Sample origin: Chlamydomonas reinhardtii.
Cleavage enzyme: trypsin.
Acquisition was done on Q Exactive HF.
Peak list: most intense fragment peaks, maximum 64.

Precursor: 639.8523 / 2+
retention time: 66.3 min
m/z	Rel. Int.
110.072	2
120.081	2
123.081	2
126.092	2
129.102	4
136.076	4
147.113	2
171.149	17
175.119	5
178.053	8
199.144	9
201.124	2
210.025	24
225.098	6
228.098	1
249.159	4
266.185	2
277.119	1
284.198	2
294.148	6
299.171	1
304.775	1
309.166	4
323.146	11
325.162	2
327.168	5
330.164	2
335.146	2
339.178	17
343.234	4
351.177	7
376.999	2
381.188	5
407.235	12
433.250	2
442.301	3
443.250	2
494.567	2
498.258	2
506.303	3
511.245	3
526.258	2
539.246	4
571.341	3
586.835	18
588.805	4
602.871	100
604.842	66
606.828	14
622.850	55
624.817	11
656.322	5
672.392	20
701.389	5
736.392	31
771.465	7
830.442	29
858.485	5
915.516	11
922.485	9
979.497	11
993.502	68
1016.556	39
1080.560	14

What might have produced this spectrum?
VVTGSVTEVLM[+15.9949]K
Probability correct: 0.99

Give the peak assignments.
ion	m/z
y1	147.113
y2	294.148
y3	407.235
y4	506.303
y6	736.392
y8	922.485
y10	1080.560
b2	199.144
y1-H2O	129.102
y2-NH3	277.119
y3-CH4SO	343.234
y4-CH4SO	442.301
y6-CH4SO	672.392
y7-CH4SO	771.465
y9-CH4SO	915.516
y10-CH4SO	1016.556
a2	171.149